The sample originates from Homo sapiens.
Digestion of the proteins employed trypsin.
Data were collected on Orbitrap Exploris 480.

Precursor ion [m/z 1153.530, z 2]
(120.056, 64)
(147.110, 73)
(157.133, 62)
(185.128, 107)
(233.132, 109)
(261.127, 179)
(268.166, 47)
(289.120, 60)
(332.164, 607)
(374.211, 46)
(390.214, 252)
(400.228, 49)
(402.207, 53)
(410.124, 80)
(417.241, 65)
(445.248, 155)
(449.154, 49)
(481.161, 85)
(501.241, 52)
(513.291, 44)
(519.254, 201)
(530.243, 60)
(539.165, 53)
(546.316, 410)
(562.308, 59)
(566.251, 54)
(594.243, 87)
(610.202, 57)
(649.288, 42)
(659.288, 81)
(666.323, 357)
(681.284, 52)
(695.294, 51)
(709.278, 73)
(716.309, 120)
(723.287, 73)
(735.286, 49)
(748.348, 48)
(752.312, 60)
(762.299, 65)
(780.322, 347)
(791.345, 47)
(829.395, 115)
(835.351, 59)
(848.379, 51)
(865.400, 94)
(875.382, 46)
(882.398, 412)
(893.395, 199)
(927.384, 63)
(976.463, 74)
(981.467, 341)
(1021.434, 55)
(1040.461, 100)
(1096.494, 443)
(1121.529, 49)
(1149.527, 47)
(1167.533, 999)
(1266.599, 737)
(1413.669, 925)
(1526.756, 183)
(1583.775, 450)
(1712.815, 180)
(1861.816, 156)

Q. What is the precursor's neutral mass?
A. 2305.045 Da, where the mass equals 2 times (m/z − 1.00728).

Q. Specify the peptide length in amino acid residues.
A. 20 residues.

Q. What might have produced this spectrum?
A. ALM(ox)LC(mmts)EGLFVADVTDFEGWK, firm, 99%

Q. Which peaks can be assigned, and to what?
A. 147.110 is y1; 390.214 is y3; 519.254 is y4; 666.323 is y5; 882.398 is y7; 981.467 is y8; 1096.494 is y9; 1167.533 is y10; 1266.599 is y11; 1413.669 is y12; 1526.756 is y13; 1583.775 is y14; 1712.815 is y15; 1861.816 is y16; 185.128 is b2; 332.164 is b3; 445.248 is b4; 594.243 is b5; 723.287 is b6; 893.395 is b8; 1040.461 is b9; 501.241 is y4-18; 1149.527 is y10-18; 268.166 is b3-64; 530.243 is b5-64; 659.288 is b6-64; 716.309 is b7-64; 762.299 is b7-18; 829.395 is b8-64; 875.382 is b8-18; 976.463 is b9-64; 1121.529 is b10-18; 157.133 is a2; 566.251 is a5; 695.294 is a6; 865.400 is a8; 233.132 is internal LM(ox)-28; 261.127 is internal LM(ox); 374.211 is internal LM(ox)L; 410.124 is internal M(ox)LC(mmts); 449.154 is internal LC(mmts)EG; 539.165 is internal M(ox)LC(mmts)E

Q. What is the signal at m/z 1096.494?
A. m/z 1096.494 represents y9, namely the last 9 residues (DVTDFEGWK), charge 1+.

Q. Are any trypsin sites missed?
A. No missed sites.

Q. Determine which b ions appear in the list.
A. b2, b3, b4, b5, b6, b8 and b9.

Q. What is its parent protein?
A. Galectin-3-binding protein (LGALS3BP, Q08380), residues 522 to 541.